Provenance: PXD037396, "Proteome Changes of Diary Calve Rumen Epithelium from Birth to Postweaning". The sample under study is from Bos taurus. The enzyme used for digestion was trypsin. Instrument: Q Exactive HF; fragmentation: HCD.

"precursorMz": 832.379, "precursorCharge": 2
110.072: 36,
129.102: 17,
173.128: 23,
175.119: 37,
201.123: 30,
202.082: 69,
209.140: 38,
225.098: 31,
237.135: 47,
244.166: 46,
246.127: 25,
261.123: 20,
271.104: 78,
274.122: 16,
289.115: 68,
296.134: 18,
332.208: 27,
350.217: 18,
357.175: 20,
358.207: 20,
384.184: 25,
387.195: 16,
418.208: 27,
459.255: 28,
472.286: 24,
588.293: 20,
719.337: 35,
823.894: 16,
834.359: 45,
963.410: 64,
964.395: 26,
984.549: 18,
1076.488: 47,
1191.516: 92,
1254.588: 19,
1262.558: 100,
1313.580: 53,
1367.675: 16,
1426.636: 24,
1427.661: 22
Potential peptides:
#1 SNSLADLEDMETNPK, probability 0.99
PTMs: none | Formula: C67H110N18O29S | Theoretical neutral mass: 1662.7407 Da | Explained intensity: 59% | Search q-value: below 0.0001 | Protein match: Zinc finger protein 185 with LIM domain (ZNF185, A0A3Q1MPD6)
Assignments:
110.072: 36 [?],
129.102: 17 [y1-H2O],
173.128: 23 [SL-CO internal],
175.119: 37 [?],
201.123: 30 [SL internal],
202.082: 69 [b2],
209.140: 38 [?],
225.098: 31 [?],
237.135: 47 [?],
244.166: 46 [y2],
246.127: 25 [?],
261.123: 20 [a3],
271.104: 78 [b3-H2O],
274.122: 16 [?],
289.115: 68 [b3],
296.134: 18 [?],
332.208: 27 [?],
350.217: 18 [?],
357.175: 20 [?],
358.207: 20 [y3],
384.184: 25 [b4-H2O],
387.195: 16 [?],
418.208: 27 [?],
459.255: 28 [y4],
472.286: 24 [?],
588.293: 20 [y5],
719.337: 35 [y6],
823.894: 16 [?],
834.359: 45 [y7],
963.410: 64 [y8],
964.395: 26 [?],
984.549: 18 [?],
1076.488: 47 [y9],
1191.516: 92 [y10],
1254.588: 19 [?],
1262.558: 100 [y11],
1313.580: 53 [?],
1367.675: 16 [?],
1426.636: 24 [?],
1427.661: 22 [?]